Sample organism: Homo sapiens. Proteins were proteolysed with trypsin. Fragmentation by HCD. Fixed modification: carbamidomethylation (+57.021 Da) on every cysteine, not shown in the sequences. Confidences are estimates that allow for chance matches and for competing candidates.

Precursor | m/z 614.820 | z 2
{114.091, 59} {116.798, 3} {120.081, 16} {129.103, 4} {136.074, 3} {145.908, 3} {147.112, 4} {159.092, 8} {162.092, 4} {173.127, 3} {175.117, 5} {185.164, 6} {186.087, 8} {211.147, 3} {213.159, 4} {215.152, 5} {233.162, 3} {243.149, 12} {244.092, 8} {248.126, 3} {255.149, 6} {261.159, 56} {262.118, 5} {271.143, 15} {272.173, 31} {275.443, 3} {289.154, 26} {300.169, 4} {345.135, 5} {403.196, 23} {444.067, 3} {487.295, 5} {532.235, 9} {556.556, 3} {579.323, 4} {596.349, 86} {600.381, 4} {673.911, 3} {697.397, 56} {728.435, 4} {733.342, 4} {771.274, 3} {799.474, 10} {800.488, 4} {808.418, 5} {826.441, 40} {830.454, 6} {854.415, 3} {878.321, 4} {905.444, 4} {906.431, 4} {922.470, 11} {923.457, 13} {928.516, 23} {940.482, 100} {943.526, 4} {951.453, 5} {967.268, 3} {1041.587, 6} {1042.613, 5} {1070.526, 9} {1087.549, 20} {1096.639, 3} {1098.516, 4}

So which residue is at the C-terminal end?
Arginine (R).

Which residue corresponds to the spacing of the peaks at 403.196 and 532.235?
Observed difference: 129.039. Matching residue: glutamate (E). Residue mass: 129.043.

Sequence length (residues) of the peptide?
It has 10 residues.

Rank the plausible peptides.
1) (ac)-VFNETPINPR 0.99

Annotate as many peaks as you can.
114.09,a1
120.08,Imm-F
175.12,y1
244.09,int. NE
261.16,a2
262.12,int. FN
271.14,b2-H2O
272.17,y2
289.15,b2
403.20,b3
532.24,b4
579.32,y5-NH3
596.35,y5
697.40,y6
826.44,y7
922.47,y8-H2O
923.46,y8-NH3
940.48,y8
1070.53,y9-NH3
1087.55,y9

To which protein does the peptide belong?
Coatomer subunit gamma-1 (COPG1, Q9Y678), residues 33 to 42.

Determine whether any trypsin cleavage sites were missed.
The peptide contains none.